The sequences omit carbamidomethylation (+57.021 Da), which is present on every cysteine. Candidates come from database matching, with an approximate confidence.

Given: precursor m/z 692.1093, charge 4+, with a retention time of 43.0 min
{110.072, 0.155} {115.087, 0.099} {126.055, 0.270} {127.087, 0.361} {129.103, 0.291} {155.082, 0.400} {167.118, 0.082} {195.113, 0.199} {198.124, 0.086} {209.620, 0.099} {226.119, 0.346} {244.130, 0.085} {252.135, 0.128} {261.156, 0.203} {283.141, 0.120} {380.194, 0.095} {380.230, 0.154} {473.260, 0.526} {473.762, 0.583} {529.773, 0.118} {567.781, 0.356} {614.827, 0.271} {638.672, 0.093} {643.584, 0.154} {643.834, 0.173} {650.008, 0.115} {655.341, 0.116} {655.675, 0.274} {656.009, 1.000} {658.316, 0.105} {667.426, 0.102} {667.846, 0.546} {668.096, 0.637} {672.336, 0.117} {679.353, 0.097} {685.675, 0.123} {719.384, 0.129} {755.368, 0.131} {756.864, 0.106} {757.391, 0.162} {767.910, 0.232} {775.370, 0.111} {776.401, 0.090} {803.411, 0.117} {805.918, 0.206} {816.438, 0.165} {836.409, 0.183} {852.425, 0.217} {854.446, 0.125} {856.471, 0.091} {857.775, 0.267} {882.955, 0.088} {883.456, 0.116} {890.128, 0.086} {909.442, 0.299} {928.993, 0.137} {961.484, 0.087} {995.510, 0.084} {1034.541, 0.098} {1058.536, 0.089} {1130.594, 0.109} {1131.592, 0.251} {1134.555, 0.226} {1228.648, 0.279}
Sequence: PPPQGGNKPQGPPPPGKPQGPPPQGDNK (prob. 0.90)
Modifications: none
Intensity explained: 47%
Backbone bonds with an ion: 13 of 27
From protein: Basic salivary proline-rich protein 2 (PRB2, P02812)
Taxon: Homo sapiens
Measured neutral mass: 2764.408 Da
Peak identities: 129.103 (y1-H2O) | 167.118 (a2) | 195.113 (b2) | 244.130 (y2-NH3) | 252.135 (int(GPP)) | 261.156 (y2) | 283.141 (int(PQG)) | 380.194 (b8-NH3(2+)) | 380.230 (int(PPGK)) | 529.773 (b11(2+)) | 567.781 (y11(2+)) | 638.672 (b20(3+)) | 643.584 (y26(4+)) | 643.834 (y26(4+) isotope) | 658.316 (y6) | 667.846 (y27(4+)) | 668.096 (y27(4+) isotope) | 755.368 (y7) | 757.391 (y15(2+)) | 776.401 (b8) | 805.918 (y16(2+)) | 816.438 (b17(2+)) | 852.425 (y8) | 854.446 (y17(2+)) | 857.775 (y26(3+)) | 882.955 (y18(2+)) | 883.456 (y18(2+) isotope) | 890.128 (y27(3+)) | 909.442 (y9) | 928.993 (b19(2+)) | 995.510 (y20(2+)) | 1058.536 (b11) | 1134.555 (y11)

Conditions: This one is from Homo sapiens. Experimental condition: material: stimulated saliva; extract: LysC and trypsin digest; method: nano-LC C18 reversed phase, Q Exactive HF, top12 DDA HCD. Fragmentation: HCD.